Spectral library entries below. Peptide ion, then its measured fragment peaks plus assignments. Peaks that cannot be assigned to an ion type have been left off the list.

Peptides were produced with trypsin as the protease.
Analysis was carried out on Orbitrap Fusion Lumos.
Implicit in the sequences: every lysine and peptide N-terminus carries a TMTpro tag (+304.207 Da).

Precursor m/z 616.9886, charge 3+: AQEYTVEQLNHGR
m/z 633.351 (100.00) b3
m/z 853.425 (66.31) y7
m/z 504.309 (42.41) b2
m/z 724.383 (41.50) y6
m/z 136.075 (34.81) imm Y
m/z 952.494 (32.03) y8
m/z 796.414 (30.69) b4
m/z 897.461 (29.13) b5
m/z 596.324 (29.00) y5
m/z 879.450 (26.00) b5-H2O
m/z 376.251 (25.59) b1
m/z 483.241 (24.27) y4
m/z 1053.539 (23.83) y9
m/z 369.199 (14.26) y3
m/z 707.358 (13.64) y6-NH3
m/z 835.415 (11.43) y7-H2O
m/z 605.358 (9.52) a3
m/z 836.403 (8.67) y7-NH3
m/z 232.140 (8.50) y2
m/z 418.210 (7.08) y7-H2O^2+
m/z 247.107 (6.84) int. YT-H2O
m/z 1125.570 (6.82) b7
m/z 354.183 (6.60) y6-NH3^2+
m/z 466.213 (6.01) y4-NH3
m/z 768.417 (5.93) a4
m/z 996.530 (5.61) b6
m/z 427.216 (5.11) y7^2+
m/z 935.468 (4.86) y8-NH3
m/z 1216.606 (4.84) y10
m/z 175.119 (4.40) y1
m/z 201.123 (4.33) int. TV
m/z 352.173 (4.21) y3-NH3
m/z 173.128 (4.05) int. TV-CO
m/z 1036.519 (4.01) y9-NH3
m/z 579.298 (3.60) y5-NH3
m/z 265.118 (3.49) int. YT
m/z 242.125 (2.69) y4^2+
m/z 348.257 (2.65) a1
m/z 527.273 (2.52) y9^2+
m/z 978.523 (2.18) b6-H2O
m/z 1345.654 (2.17) y11
m/z 779.385 (2.00) b4-NH3
Match confidence: 99%

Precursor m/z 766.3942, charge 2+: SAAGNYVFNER
m/z 868.447 (100.00) b6
m/z 705.386 (97.59) b5
m/z 1140.542 (70.03) y10
m/z 175.119 (68.73) y1
m/z 967.518 (68.60) b7
m/z 1069.504 (52.41) y9
m/z 392.246 (49.45) b1
m/z 998.466 (44.66) y8
m/z 534.321 (43.81) b3
m/z 136.075 (34.72) imm Y
m/z 463.284 (32.57) b2
m/z 565.272 (31.64) y4
m/z 757.882 (31.03) p-NH3^2+
m/z 401.178 (28.40) y3-NH3
m/z 757.387 (24.43) p-H2O^2+
m/z 827.405 (21.30) y6
m/z 1114.585 (20.96) b8
m/z 305.214 (20.02) tag ion
m/z 840.451 (19.41) a6
m/z 924.420 (18.68) y7-NH3
m/z 664.340 (18.62) y5
m/z 591.340 (17.48) b4
m/z 418.202 (16.79) y3
m/z 548.244 (15.15) y4-NH3
m/z 287.133 (14.63) y2-NH3
m/z 941.449 (14.63) y7
m/z 304.160 (12.26) y2
m/z 364.250 (11.84) a1
m/z 335.134 (9.00) int. GNY
m/z 435.287 (8.32) a2
m/z 939.520 (7.68) a7
m/z 391.158 (7.52) int. FNE
Match confidence: 99%